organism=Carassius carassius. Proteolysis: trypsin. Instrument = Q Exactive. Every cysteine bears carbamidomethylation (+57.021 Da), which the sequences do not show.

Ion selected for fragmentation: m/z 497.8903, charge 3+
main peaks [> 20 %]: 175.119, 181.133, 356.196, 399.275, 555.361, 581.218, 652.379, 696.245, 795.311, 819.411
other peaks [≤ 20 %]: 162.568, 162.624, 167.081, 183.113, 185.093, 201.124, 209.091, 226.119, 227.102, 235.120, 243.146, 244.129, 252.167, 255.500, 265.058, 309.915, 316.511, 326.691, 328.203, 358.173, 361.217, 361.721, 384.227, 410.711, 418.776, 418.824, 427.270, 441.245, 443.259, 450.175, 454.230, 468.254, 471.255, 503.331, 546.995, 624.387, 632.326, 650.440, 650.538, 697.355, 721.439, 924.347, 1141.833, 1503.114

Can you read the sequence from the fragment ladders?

The precursor has m/z 497.8903 and charge 3+, which gives a neutral mass of 1490.649 Da.

Beginning at water plus a proton (19.018), read the y ions from the C-terminus:
y1 175.119: +156.101 = R
y3 450.175: +275.056 = tentatively C(+57.02) + D, order unknown
y4 581.218: +131.043 = M
y5 696.245: +115.027 = D
y6 795.311: +99.066 = V
y7 924.347: +129.036 = E
From the last y ion up to MH+: 567.31 = an unread stretch

The b ions, taken from the N-terminus, build up from a proton (1.007):
b2 244.129: +243.122 = tentatively D + K, or R + S, order unknown
b3 358.173: +114.044 = N
b4 471.255: +113.082 = L/I
b6 697.355: +226.100 = tentatively E + P, order unknown

The complement of y 924.347 lies 97.06 from b 471.255: P

Partial sequence: {243.122}NLPEVDM{275.056}R. Each L may be isoleucine.

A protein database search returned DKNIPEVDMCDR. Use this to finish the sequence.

The gap of 243.122 is DK, calculated 243.122.
The gap of 275.056 is C[+57.0215]D, calculated 275.058.
Total: 1490.649 Da calculated, 1490.649 Da from the precursor.

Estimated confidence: high
Fragment matches: y(5)+ at 696.245, y(4)+ at 581.218, y(6)+ at 795.311, y(1)+ at 175.119, b(4)+ at 471.255, y(3)+ at 450.175, b(6)+ at 697.355, b(4)-NH3+ at 454.230, b(3)+ at 358.173, b(2)-NH3+ at 227.102, a(4)+ at 443.259, y(7)+ at 924.347, b(2)+ at 244.129, b(2)-H2O+ at 226.119